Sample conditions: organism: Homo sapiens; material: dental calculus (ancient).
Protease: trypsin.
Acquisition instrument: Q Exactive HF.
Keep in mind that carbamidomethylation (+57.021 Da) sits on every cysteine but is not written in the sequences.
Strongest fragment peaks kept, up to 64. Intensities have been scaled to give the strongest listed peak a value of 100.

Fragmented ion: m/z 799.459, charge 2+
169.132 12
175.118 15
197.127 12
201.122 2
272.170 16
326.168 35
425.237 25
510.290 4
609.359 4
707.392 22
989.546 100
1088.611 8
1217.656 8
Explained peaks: {"175.118": "y1 +R", "272.170": "y2 +P", "989.546": "y9", "1088.611": "y10 +V", "1217.656": "y11 +E", "707.392": "y13 2+ +PV", "510.290": "b5", "609.359": "b6 +V", "169.132": "internal PV-CO", "197.127": "internal PV", "326.168": "internal PVE", "425.237": "internal PVEV"}
Proposed sequence: LAPVEVPGVVVHEPR [0.90]
Chemical formula: C73H120N20O20; Intensity explained: 99%; Bond coverage: 6 of 14; Neutral mass: 1596.903 Da; Order not fixed by the main ion series: L1-A2, P3-V4, P7-E13